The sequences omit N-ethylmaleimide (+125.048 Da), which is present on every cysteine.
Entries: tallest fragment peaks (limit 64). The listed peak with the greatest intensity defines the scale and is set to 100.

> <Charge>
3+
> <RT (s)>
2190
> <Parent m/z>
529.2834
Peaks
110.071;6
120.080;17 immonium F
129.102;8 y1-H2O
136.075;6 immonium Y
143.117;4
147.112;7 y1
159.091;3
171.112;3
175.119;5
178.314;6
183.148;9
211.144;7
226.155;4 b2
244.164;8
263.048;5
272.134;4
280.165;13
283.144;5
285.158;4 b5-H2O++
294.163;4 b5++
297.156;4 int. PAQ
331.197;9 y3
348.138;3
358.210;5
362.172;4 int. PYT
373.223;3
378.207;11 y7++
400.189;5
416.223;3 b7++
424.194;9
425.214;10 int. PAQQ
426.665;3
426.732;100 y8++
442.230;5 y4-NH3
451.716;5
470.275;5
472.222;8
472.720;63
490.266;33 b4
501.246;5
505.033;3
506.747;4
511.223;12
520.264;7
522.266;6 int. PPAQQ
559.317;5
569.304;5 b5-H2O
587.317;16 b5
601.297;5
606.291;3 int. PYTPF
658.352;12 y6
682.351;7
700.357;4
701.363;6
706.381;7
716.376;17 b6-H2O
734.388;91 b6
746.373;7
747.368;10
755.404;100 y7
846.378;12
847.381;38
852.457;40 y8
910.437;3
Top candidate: KPYTPFPPAQQPSK, near certain
Modifications: none | Precursor error: -1.0 ppm | Intensity explained: 62% | Backbone bonds with an ion: 8 of 13 | Order not shown by the fragments: K1-P2, Y3-T4, A9-Q11, P12-S13

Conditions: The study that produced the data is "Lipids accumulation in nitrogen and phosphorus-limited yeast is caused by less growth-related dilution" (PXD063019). Species listed for the study: Yarrowia lipolytica and Rhodotorula toruloides. Recorded for this sample: strain: IFO0880; material: cells; method: label-free data-dependent acquisition, Orbitrap Fusion Lumos. The proteins underwent trypsin digestion. Acquired with HCD fragmentation.